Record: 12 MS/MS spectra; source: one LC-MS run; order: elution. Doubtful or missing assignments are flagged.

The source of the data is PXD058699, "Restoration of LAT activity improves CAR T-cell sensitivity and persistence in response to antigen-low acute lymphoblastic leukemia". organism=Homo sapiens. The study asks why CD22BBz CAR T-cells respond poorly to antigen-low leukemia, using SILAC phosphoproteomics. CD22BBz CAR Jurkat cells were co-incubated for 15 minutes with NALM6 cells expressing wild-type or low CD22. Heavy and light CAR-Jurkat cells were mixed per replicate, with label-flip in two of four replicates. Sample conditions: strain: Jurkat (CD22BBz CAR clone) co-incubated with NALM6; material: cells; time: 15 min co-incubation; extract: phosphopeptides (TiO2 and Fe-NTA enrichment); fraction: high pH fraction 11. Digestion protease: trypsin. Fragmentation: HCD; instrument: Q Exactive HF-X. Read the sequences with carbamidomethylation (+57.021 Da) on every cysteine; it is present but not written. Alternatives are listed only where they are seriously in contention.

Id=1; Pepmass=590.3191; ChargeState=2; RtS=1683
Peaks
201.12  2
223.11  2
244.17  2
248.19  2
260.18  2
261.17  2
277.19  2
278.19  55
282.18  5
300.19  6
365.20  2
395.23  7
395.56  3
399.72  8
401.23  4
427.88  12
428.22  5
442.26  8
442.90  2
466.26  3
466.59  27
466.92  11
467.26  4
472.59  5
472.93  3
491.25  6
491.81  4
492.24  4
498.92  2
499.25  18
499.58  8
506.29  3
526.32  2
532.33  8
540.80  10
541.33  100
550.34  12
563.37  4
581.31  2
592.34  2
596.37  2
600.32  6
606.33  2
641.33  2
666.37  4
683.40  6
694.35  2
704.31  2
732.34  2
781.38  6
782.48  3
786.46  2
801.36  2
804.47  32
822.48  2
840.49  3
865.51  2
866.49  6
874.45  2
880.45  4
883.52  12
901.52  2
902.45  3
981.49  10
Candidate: VVTVSSR(+6.02)S(+79.97)PR(+6.02)
Reliability: highly likely
Protein: Protein cramped-like (CRAMP1, Q96RY5)
Protein's organism: Homo sapiens
Identified fragments: 201.12: internal VT | 260.18: y2-18 | 261.17: y2-17 | 278.19: y2 | 282.18: b3-18 | 300.19: b3 | 442.26: y8-98^2 | 491.25: y8^2 | 541.33: precursor-98^2 | 581.31: precursor-18^2 | 596.37: y5-98 | 683.40: y6-98 | 694.35: y5 | 781.38: y6 | 782.48: y7-98 | 804.47: b8-98 | 874.45: a8 | 880.45: y7 | 883.52: y8-98 | 901.52: b9-98 | 902.45: b8 | 981.49: y8

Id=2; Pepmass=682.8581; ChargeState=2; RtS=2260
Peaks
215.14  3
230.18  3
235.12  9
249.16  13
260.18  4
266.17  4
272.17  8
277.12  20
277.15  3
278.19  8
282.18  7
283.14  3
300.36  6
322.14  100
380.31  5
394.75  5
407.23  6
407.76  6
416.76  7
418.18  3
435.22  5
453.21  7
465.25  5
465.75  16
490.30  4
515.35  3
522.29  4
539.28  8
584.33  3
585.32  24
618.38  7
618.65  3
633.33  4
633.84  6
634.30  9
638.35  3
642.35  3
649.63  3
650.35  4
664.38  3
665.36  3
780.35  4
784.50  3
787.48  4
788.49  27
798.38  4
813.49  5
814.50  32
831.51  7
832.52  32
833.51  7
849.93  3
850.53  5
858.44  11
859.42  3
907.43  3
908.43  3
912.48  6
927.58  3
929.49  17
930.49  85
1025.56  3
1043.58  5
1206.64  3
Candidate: SAYLPGQTS(+79.97)PK(+4.03)K(+4.03)
Reliability: about even
Lower-ranked matches: SAYLPGQT(+79.97)SPK(+4.03)K(+4.03) - less likely
The doubt is over which residue is modified.
Identified fragments (best match): 230.18: internal PK(+4.03) | 249.16: internal YL-28 | 277.15: internal YL | 283.14: internal PGQ | 322.14: b3 | 380.31: y3 | 407.23: a4 | 416.76: y8-98^2 | 435.22: b4 | 465.75: y8^2 | 522.29: y9^2 | 832.52: y8-98 | 912.48: y8-18 | 930.49: y8 | 1025.56: y9-18 | 1043.58: y9 | 1206.64: y10

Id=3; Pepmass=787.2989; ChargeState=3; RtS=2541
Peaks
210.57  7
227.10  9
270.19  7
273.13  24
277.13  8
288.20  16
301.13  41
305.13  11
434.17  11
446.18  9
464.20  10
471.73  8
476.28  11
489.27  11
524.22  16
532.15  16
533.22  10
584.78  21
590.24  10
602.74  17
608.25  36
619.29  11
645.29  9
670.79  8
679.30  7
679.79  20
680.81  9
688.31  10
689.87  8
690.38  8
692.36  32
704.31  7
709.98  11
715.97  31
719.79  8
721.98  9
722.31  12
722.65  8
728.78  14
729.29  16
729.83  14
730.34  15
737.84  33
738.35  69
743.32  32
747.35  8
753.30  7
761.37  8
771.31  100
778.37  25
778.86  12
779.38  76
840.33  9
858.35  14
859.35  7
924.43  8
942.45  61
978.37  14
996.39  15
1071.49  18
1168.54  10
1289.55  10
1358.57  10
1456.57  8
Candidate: HYYSGYSS(+79.97)S(+79.97)PEYSSESTHK(+4.03)
Reliability: highly likely
Lower-ranked matches: HYYSGYS(+79.97)SS(+79.97)PEYSSESTHK(+4.03) - less likely
The doubt is over which residue is modified.
Protein: Protein phosphatase 1 regulatory subunit 29 (ELFN2, Q5R3F8)
Protein's organism: Homo sapiens
Identified fragments (best match): 227.10: internal PE | 270.19: y2-18 | 273.13: a2 | 288.20: y2 | 301.13: b2 | 446.18: b3-18 | 464.20: b3 | 471.73: y8^2 | 476.28: y4 | 533.22: b4-18 | 584.78: y10^2 | 590.24: b5-18 | 608.25: b5 | 619.29: y11-98^2 | 692.36: y6 | 743.32: a6 | 753.30: b6-18 | 761.37: y7-18 | 771.31: b6 | 779.38: y7 | 840.33: b7-18 | 858.35: b7 | 924.43: y8-18 | 942.45: y8 | 1071.49: y9 | 1168.54: y10

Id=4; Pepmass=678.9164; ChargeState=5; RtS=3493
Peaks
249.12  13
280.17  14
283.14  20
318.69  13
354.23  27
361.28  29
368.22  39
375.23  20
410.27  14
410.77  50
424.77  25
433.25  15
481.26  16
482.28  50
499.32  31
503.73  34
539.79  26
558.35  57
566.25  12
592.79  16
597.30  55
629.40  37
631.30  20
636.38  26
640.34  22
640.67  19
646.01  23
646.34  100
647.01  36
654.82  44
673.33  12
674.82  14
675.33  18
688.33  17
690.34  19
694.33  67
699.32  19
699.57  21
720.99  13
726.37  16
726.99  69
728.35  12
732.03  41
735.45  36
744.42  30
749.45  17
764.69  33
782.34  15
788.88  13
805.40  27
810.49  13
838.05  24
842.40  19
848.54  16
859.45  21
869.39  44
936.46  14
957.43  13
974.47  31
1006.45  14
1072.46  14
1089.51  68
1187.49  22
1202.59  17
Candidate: SK(+4.03)S(+79.97)PIPGQGYLGTER(+6.02)PSSVS(+79.97)SVHSEGDYHR(+6.02)
Reliability: less likely
Lower-ranked matches: SK(+4.03)S(+79.97)PIPGQGYLGTER(+6.02)PSSVSS(+79.97)VHSEGDYHR(+6.02) - less likely; SK(+4.03)S(+79.97)PIPGQGYLGTER(+6.02)PSS(+79.97)VSSVHSEGDYHR(+6.02) - less likely; SK(+4.03)S(+79.97)PIPGQGYLGTER(+6.02)PS(+79.97)SVSSVHSEGDYHR(+6.02) - less likely
The doubt is over which residue is modified.
Identified fragments (best match): 283.14: internal PGQ | 481.26: y3 | 499.32: b5-98 | 503.73: y8^2 | 597.30: b5 | 631.30: y16^3 | 675.33: precursor-18^5 | 726.99: y19^3 | 764.69: y20^3 | 782.34: y6 | 838.05: y22^3 | 869.39: y7 | 936.46: b9 | 1006.45: y8

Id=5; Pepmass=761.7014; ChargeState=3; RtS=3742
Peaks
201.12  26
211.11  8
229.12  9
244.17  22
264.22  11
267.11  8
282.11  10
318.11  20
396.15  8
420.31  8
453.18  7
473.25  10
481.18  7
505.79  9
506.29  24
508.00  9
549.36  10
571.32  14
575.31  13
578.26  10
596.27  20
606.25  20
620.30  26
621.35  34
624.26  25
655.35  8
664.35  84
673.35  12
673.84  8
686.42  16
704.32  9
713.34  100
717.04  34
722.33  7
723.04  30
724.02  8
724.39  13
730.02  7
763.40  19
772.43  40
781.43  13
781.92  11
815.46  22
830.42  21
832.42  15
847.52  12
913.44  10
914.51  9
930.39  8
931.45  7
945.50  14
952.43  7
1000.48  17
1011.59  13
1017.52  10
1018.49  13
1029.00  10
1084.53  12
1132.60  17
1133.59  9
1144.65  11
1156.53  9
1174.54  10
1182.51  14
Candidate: EVEEHPPLSSS(+79.97)PVEHEGVLK(+4.03)
Reliability: more likely than not
Lower-ranked matches: EVEEHPPLSS(+79.97)SPVEHEGVLK(+4.03) - less likely; EVEEHPPLS(+79.97)SSPVEHEGVLK(+4.03) - less likely
The doubt is over which residue is modified.
Protein: Zinc finger protein 852 (ZNF852, Q6ZMS4)
Protein's organism: Homo sapiens
Identified fragments (best match): 201.12: a2 | 211.11: b2-18 | 229.12: b2 | 264.22: y2 | 396.15: internal EEH | 420.31: y4 | 506.29: y9^2 | 549.36: y5 | 596.27: a5 | 606.25: b5-18 | 624.26: b5 | 686.42: y6 | 781.43: y15-98^2 | 815.46: y7 | 830.42: y15^2 | 913.44: b8-18 | 914.51: y8 | 931.45: b8 | 1000.48: b9-18 | 1011.59: y9 | 1018.49: b9 | 1174.54: b11-98

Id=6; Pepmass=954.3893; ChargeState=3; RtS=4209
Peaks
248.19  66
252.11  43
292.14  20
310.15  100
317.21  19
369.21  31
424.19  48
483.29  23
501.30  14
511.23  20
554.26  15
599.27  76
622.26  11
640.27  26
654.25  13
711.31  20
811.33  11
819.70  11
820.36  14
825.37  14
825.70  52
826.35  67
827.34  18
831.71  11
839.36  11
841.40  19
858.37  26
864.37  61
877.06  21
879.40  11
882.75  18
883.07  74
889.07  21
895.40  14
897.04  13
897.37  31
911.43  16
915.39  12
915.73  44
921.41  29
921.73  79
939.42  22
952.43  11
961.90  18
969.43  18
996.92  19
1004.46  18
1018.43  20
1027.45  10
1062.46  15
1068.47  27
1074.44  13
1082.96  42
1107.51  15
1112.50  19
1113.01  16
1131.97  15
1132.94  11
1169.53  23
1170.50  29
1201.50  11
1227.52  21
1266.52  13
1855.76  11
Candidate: TAHNSEADLEES(+79.97)FNEHELEPSS(+79.97)PK(+4.03)
Reliability: almost certain
Protein: PHD finger protein 6 (PHF6, Q8IWS0)
Protein's organism: Homo sapiens
Identified fragments: 248.19: y2 | 252.11: internal HN | 292.14: b3-18 | 310.15: b3 | 317.21: y3-98 | 424.19: b4 | 501.30: y5-98 | 511.23: b5 | 554.26: y9^2 | 599.27: y5 | 622.26: b6-18 | 640.27: b6 | 711.31: b7 | 841.40: y7 | 921.41: b9-18 | 921.73: precursor-98^3 | 939.42: b9 | 952.43: y8-18 | 961.90: b17-98^2 | 969.43: y16-98^2 | 1062.46: y18-98^2 | 1068.47: b10 | 1082.96: b19-98^2 | 1107.51: y9 | 1170.50: y20-98^2 | 1227.52: y21-98^2 | 1266.52: b12-98

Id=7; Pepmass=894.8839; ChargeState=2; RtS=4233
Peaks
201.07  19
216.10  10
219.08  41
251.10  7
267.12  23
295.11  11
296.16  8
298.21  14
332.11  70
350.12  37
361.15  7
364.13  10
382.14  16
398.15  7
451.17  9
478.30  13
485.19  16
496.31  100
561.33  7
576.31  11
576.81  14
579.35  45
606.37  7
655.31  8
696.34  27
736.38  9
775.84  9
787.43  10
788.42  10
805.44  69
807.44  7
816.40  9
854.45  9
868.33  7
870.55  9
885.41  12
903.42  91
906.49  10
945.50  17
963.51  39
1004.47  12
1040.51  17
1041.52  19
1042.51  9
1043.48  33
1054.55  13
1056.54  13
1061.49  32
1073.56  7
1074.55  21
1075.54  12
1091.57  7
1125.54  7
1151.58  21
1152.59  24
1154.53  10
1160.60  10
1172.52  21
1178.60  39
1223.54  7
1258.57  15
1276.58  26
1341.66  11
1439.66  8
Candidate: MSMYSQGTPET(+79.97)PTFK(+4.03)
Reliability: almost certain
Protein: Rho family-interacting cell polarization regulator 2 (RIPOR2, Q9Y4F9)
Protein's organism: Homo sapiens
Identified fragments: 201.07: b2-18 | 216.10: internal SQ | 219.08: b2 | 251.10: internal YS | 267.12: internal MY-28 | 295.11: internal MY | 298.21: y2 | 332.11: b3-18 | 350.12: b3 | 364.13: internal SMY-18 | 382.14: internal SMY | 478.30: y4-18 | 496.31: y4 | 579.35: y5-98 | 805.44: y7-98 | 868.33: b8-18 | 885.41: y7-18 | 903.42: y7 | 906.49: y8-98 | 963.51: y9-98 | 1004.47: y8 | 1043.48: y9-18 | 1061.49: y9 | 1091.57: y10-98 | 1172.52: y10-17 | 1178.60: y11-98 | 1258.57: y11-18 | 1276.58: y11 | 1341.66: y12-98

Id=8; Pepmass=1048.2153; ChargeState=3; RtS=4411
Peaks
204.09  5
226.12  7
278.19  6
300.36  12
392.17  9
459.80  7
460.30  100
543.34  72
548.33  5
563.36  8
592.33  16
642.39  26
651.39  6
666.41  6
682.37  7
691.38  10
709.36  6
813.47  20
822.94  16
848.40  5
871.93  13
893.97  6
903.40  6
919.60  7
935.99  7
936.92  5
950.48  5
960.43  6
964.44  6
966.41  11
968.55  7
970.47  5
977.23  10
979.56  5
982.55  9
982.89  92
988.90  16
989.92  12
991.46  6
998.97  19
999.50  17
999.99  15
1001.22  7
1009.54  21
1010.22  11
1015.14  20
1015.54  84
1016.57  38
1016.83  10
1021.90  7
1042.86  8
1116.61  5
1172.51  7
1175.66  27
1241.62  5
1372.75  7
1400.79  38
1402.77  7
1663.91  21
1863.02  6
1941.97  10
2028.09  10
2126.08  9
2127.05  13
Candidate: AATAAR(+6.02)PPAPPPAPQPPS(+79.97)PTPS(+79.97)PPR(+6.02)PTLAR(+6.02)
Reliability: highly likely
Protein: Proline-rich AKT1 substrate 1 (AKT1S1, Q96B36)
Protein's organism: Homo sapiens
Identified fragments: 226.12: b3-18 | 460.30: y8^2 | 543.34: y10-98^2 | 548.33: b6 | 563.36: y5 | 592.33: y10^2 | 642.39: y12-98^2 | 682.37: y12-18^2 | 691.38: y12^2 | 813.47: b9 | 822.94: y15-98^2 | 871.93: y15^2 | 919.60: y8 | 1015.54: precursor-98^3 | 1116.61: y21-98^2 | 1175.66: b13 | 1400.79: b15 | 1663.91: b18-98 | 1941.97: b20-18 | 2126.08: b22-98

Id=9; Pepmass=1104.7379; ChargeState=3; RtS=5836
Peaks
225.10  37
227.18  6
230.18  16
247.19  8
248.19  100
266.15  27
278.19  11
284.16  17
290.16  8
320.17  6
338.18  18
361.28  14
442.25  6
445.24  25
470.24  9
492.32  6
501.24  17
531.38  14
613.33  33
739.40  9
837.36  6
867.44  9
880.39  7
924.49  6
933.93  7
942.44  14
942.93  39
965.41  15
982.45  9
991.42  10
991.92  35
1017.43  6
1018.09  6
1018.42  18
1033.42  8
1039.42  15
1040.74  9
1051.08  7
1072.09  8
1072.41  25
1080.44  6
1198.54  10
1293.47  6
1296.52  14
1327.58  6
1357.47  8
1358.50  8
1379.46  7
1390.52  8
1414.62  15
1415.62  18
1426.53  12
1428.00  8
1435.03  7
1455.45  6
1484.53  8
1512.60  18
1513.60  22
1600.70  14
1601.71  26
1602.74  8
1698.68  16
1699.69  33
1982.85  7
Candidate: HSIYS(+79.97)S(+79.97)DEDDEDFEM(+15.99)CDHDYDGLLPK(+4.03)
Reliability: highly likely
Protein: Transcriptional activator Myb (MYB, P10242)
Protein's organism: Homo sapiens
Identified fragments: 225.10: b2 | 230.18: y2-18 | 248.19: y2 | 320.17: b3-18 | 338.18: b3 | 361.28: y3 | 501.24: b4 | 531.38: y5 | 880.39: y14^2 | 924.49: y8 | 1072.09: precursor-98^3 | 1455.45: b12-98

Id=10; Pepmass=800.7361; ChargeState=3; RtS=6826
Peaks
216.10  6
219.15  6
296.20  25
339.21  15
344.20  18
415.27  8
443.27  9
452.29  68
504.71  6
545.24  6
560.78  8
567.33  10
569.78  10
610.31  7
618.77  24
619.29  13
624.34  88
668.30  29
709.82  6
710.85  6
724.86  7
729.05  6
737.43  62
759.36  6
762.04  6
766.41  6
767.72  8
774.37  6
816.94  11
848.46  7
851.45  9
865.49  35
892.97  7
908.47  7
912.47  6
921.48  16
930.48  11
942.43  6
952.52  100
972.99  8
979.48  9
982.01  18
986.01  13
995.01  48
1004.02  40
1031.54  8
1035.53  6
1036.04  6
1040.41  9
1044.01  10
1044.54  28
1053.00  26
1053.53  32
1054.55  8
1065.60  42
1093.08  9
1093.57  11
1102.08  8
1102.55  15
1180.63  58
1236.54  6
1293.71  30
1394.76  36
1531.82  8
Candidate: VPVFGTS(+79.97)THTLDISQLGDLGTR(+6.02)
Reliability: highly likely
Lower-ranked matches: VPVFGT(+79.97)STHTLDISQLGDLGTR(+6.02) - less likely
The doubt is over which residue is modified.
Protein: Protein EFR3 homolog A (EFR3A, Q14156)
Protein's organism: Homo sapiens
Identified fragments (best match): 216.10: internal SQ | 296.20: b3 | 339.21: y3 | 344.20: internal PVF | 415.27: a4 | 443.27: b4 | 452.29: y4 | 545.24: b10-18^2 | 567.33: y5 | 624.34: y6 | 668.30: b12^2 | 737.43: y7 | 759.36: b14-18^2 | 766.41: y14^2 | 767.72: y21^3 | 816.94: y15^2 | 848.46: y8-17 | 851.45: y16-98^2 | 865.49: y8 | 908.47: b9-98 | 930.48: y18-98^2 | 952.52: y9 | 979.48: y18^2 | 1004.02: y19-98^2 | 1044.01: y19-18^2 | 1053.00: y19^2 | 1065.60: y10 | 1102.08: y21-98^2 | 1102.55: y20^2 | 1180.63: y11 | 1293.71: y12 | 1394.76: y13 | 1531.82: y14

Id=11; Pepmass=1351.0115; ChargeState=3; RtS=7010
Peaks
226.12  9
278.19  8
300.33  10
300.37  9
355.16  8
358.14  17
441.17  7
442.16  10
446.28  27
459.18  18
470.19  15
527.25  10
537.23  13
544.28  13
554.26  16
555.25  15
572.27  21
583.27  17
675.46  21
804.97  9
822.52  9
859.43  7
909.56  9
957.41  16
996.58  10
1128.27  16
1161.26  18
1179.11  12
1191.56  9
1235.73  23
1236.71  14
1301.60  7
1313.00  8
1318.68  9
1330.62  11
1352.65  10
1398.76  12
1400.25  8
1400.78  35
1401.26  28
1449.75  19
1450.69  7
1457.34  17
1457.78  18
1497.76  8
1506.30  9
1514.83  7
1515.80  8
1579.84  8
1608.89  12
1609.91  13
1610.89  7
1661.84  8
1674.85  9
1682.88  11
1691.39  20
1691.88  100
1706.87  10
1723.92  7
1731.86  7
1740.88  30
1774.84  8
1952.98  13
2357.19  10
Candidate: NAGDTLPQEDLPLTK(+4.03)PEMFENPLYGS(+79.97)LSSFPK(+4.03)PAPR(+6.02)
Reliability: more likely than not
Lower-ranked matches: NAGDTLPQEDLPLTK(+4.03)PEMFENPLYGSLS(+79.97)SFPK(+4.03)PAPR(+6.02) - less likely
The doubt is over which residue is modified.
Protein: Phosphatidylinositol 3,4,5-trisphosphate 5-phosphatase 1 (INPP5D, Q92835)
Protein's organism: Homo sapiens
Identified fragments (best match): 226.12: internal PQ | 278.19: y2 | 355.16: internal PQE | 358.14: b4 | 441.17: b5-18 | 442.16: b5-17 | 446.28: y4 | 459.18: b5 | 470.19: internal PQED | 544.28: a6 | 554.26: b6-18 | 572.27: b6 | 583.27: internal PQEDL | 675.46: y6 | 804.97: y15-98^2 | 822.52: y7 | 909.56: y8 | 996.58: y9 | 1235.73: y12-98 | 1313.00: y35^3 | 1398.76: y13-98 | 1400.25: y25-98^2 | 1579.84: b15-18 | 1608.89: y15-98 | 1682.88: y29-18^2 | 1691.39: y30-98^2 | 1691.88: y29^2 | 1706.87: y15 | 1731.86: y30-17^2

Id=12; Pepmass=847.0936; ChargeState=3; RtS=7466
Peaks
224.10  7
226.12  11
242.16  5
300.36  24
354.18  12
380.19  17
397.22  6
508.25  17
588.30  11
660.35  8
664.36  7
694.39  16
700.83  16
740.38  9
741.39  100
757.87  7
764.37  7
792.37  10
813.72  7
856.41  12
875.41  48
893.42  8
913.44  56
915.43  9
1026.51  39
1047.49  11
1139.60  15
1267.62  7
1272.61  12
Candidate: IPS(+79.97)PIGFTPGPQQLLGDPFQGMR(+6.02)
Reliability: highly likely
Protein: Eukaryotic translation initiation factor 4E transporter (EIF4ENIF1, Q9NRA8)
Protein's organism: Homo sapiens
Identified fragments: 226.12: internal PQ | 354.18: internal PQQ | 380.19: internal PGPQ | 508.25: internal PGPQQ | 694.39: b7-98 | 741.39: y6 | 764.37: a7 | 792.37: b7 | 856.41: y7 | 875.41: b8-18 | 893.42: b8 | 913.44: y8 | 1026.51: y9 | 1047.49: b10 | 1139.60: y10 | 1272.61: b12